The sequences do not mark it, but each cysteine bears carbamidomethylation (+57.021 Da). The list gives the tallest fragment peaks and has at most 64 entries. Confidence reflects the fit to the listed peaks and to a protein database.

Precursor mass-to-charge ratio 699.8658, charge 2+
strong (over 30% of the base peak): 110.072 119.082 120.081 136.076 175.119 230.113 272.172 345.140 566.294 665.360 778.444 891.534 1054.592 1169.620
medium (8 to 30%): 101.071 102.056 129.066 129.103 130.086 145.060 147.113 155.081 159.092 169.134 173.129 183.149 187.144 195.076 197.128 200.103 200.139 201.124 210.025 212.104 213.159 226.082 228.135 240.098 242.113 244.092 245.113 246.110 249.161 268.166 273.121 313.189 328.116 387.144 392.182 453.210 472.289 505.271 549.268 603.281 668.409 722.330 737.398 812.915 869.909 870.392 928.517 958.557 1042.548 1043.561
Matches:
1. TQDYLLVLYDR (confident)
Mods: none | Molecular formula: C64H99N15O20 | Calculated mass: 1397.7191 Da | Error: -1.5 ppm | Share of listed intensity explained: 50% | Bond coverage: 8 of 10 | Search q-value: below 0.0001 | Protein match: Uncharacterized protein (DPMN_034226, A0A9D4M8K8) | Residues whose order the peaks leave open: T1-Q2, Y9-D10
Identified fragments: y1 at 175.119, y3 at 453.210, y4 at 566.294, y5 at 665.360, y6 at 778.444, y7 at 891.534, y8 at 1054.592, y9 at 1169.620, b2 at 230.113, b3 at 345.140, y2-NH3 at 273.121, y4-NH3 at 549.268, b2-H2O at 212.104, b3-NH3 at 328.116, b5-H2O at 603.281, b8-H2O at 928.517, internal LV at 213.159, internal QD at 244.092, internal DYL at 392.182, imm Q at 101.071, imm Y at 136.076

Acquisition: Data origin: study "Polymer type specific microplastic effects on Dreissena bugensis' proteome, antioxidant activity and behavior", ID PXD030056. The biological source of the sample is Dreissena rostriformis bugensis. Protease used: trypsin. The spectra were recorded on Q Exactive HF-X.